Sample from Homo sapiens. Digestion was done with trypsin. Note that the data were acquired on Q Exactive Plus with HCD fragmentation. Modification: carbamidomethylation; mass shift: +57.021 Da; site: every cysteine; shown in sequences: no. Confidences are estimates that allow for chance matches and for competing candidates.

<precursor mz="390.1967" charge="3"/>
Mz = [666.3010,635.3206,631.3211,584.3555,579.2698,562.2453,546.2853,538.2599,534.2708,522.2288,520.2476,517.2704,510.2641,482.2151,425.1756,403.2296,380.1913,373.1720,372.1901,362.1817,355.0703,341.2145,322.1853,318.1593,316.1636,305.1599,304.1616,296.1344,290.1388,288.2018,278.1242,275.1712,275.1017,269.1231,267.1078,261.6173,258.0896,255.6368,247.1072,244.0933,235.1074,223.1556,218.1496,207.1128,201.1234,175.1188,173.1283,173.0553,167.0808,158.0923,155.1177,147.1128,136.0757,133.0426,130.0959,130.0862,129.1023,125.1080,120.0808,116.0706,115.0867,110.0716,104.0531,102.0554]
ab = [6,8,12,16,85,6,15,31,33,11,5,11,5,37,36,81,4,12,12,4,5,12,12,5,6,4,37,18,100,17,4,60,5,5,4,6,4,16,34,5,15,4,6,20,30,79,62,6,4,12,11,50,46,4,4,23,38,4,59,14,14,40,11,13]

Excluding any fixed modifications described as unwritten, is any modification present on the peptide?
No reportable modification.

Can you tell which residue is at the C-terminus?
Arginine, written R.

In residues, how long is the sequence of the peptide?
A total of 10 residues.

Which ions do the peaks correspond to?
175.1188: y1 +R, 304.1616: y2 +E, 403.2296: y3 +V, 534.2708: y4 +M, 631.3211: y5 +P, 316.1636: y5(2+), 296.1344: b3 +SAH, 425.1756: b4 +E, 538.2599: b5 +L, 635.3206: b6 +P, 318.1593: b6(2+), 158.0923: y1-17, 278.1242: b3-18, 520.2476: b5-18, 510.2641: a5, 362.1817: internal HEL-18, 380.1913: internal HEL, 102.0554: immonium E, 104.0531: immonium M, 110.0716: immonium H

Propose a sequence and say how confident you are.
SAHELPMVER
Probability correct: 0.99